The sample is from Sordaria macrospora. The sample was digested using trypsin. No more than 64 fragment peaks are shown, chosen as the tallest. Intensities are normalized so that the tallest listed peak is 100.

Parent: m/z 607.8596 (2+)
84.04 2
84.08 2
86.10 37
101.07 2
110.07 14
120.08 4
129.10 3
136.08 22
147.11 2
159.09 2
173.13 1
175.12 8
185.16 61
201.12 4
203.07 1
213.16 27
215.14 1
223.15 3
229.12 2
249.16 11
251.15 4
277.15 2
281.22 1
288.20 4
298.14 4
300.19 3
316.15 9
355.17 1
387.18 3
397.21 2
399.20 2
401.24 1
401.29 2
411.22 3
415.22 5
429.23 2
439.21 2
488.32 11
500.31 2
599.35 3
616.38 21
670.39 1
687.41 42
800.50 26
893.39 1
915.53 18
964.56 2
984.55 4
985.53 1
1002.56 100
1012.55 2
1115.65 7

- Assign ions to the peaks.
  175.12 (y1 +R) | 288.20 (y2 +I) | 401.29 (y3 +I) | 488.32 (y4 +S) | 616.38 (y5 +Q) | 687.41 (y6 +A) | 800.50 (y7 +L) | 915.53 (y8 +D) | 1002.56 (y9 +S) | 1115.65 (y10 +L) | 213.16 (b2 +VL) | 300.19 (b3 +S) | 415.22 (b4 +D) | 670.39 (y6-NH3) | 984.55 (y9-H2O) | 985.53 (y9-NH3) | 397.21 (b4-H2O) | 185.16 (a2) | 173.13 (LS-CO internal) | 201.12 (LS internal) | 203.07 (SD internal) | 229.12 (DL internal) | 298.14 (LSD-H2O internal) | 316.15 (LSD internal) | 429.23 (LSDL internal) | 84.04 (immonium Q-NH3) | 86.10 (immonium L/I) | 101.07 (immonium Q)

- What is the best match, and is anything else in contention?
  VLSDLAQSIIR (secure)